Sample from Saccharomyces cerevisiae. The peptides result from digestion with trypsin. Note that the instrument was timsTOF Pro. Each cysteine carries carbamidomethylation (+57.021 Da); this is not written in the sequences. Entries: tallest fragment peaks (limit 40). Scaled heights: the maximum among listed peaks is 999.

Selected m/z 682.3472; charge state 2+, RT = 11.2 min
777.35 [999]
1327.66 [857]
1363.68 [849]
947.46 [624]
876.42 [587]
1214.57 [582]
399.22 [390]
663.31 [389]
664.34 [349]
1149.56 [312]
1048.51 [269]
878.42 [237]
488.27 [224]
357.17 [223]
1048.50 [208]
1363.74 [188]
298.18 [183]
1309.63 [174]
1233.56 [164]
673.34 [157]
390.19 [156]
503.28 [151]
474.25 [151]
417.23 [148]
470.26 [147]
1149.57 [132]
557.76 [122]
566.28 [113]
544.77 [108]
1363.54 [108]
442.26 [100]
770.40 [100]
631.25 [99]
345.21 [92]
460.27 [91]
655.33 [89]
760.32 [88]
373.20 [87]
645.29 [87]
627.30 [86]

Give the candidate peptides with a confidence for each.
ITTTAVNCLNEK 0.99

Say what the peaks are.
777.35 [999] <y6>
1327.66 [857] <?>
1363.68 [849] <precursor>
947.46 [624] <y8>
876.42 [587] <y7>
1214.57 [582] <?>
399.22 [390] <b4-H2O>
663.31 [389] <y5>
664.34 [349] <?>
1149.56 [312] <y10>
1048.51 [269] <y9>
878.42 [237] <?>
488.27 [224] <b5>
357.17 [223] <?>
1048.50 [208] <?>
1363.74 [188] <?>
298.18 [183] <b3-H2O>
1309.63 [174] <?>
1233.56 [164] <y11-NH3>
673.34 [157] <precursor-H2O++>
390.19 [156] <y3>
503.28 [151] <y4>
474.25 [151] <?>
417.23 [148] <b4>
470.26 [147] <b5-H2O>
1149.57 [132] <?>
557.76 [122] <?>
566.28 [113] <y10-H2O++>
544.77 [108] <?>
1363.54 [108] <?>
442.26 [100] <?>
770.40 [100] <?>
631.25 [99] <?>
345.21 [92] <?>
460.27 [91] <a5>
655.33 [89] <?>
760.32 [88] <y6-NH3>
373.20 [87] <?>
645.29 [87] <?>
627.30 [86] <?>

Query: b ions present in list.
b4 and b5.